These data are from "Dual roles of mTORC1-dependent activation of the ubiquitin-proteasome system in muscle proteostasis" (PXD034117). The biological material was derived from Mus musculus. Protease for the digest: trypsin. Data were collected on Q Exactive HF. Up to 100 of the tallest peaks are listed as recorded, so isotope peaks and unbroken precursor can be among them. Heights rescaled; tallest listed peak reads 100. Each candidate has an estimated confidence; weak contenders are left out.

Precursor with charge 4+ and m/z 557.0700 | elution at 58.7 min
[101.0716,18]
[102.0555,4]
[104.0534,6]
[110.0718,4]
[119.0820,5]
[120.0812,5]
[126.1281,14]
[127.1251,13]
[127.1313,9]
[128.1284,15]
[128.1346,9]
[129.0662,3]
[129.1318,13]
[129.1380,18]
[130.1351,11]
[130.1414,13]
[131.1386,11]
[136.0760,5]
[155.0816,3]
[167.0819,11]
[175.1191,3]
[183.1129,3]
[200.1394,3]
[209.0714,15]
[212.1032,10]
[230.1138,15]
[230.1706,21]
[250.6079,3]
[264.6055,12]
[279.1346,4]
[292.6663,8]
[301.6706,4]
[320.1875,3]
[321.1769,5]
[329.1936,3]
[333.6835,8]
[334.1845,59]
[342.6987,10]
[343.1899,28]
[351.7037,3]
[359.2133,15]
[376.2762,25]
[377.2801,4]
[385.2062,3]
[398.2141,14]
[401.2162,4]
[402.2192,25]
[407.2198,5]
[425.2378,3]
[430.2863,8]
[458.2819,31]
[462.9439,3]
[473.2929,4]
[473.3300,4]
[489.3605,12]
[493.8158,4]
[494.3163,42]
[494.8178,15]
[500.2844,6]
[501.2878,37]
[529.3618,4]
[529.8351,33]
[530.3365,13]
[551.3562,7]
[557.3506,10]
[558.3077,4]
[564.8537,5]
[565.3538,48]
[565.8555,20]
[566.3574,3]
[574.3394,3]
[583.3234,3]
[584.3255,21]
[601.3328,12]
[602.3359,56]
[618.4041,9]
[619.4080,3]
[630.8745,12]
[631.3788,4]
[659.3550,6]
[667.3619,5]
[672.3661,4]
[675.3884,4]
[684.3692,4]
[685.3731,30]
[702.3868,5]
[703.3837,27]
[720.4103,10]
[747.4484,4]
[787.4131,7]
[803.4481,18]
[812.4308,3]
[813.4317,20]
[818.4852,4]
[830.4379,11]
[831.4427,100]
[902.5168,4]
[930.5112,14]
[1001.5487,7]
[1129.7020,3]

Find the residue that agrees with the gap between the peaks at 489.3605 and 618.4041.
The observed gap, 129.0436, agrees with the residue mass of glutamate (E), 129.0426.

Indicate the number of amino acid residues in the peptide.
It contains 14 residues.

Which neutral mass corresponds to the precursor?
(m/z − 1.00728) × 4 = 2224.251 Da.

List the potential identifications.
[TMT6plex]-K[TMT6plex]AITDAAMM[Oxidation]AEELK[TMT6plex]
Est. probability: 95%

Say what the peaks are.
- 565.35: b7^2
- 494.32: b5^2
- 529.84: b6^2
- 376.28: y1
- 230.17: whole tag
- 565.86: b7^2 isotope
- 129.14: reporter
- 494.82: b5^2 isotope
- 128.13: reporter
- 126.13: reporter
- 130.14: reporter
- 129.13: reporter
- 127.13: reporter
- 530.34: b6^2 isotope
- 630.87: b8^2
- 489.36: y2
- 131.14: reporter
- 130.14: reporter
- 127.13: reporter
- 618.40: y3
- 128.13: reporter
- 104.05: imm(M)
- 631.38: b8^2 isotope
- 102.06: imm(E)
- 377.28: y1 isotope
- 818.49: y5
- 747.45: y4
- 566.36: b7^2 2nd isotope
- 1129.70: b7
- 619.41: y3 isotope

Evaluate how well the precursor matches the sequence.
The deviation from the calculated m/z of 557.0677 is +4.2 ppm.

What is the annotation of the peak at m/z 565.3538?
m/z: 565.3538 | Ion: b7^2 | Description: the first 7 residues (KAITDAA), charge 2+

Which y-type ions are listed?
y1, y2, y3, y4 and y5.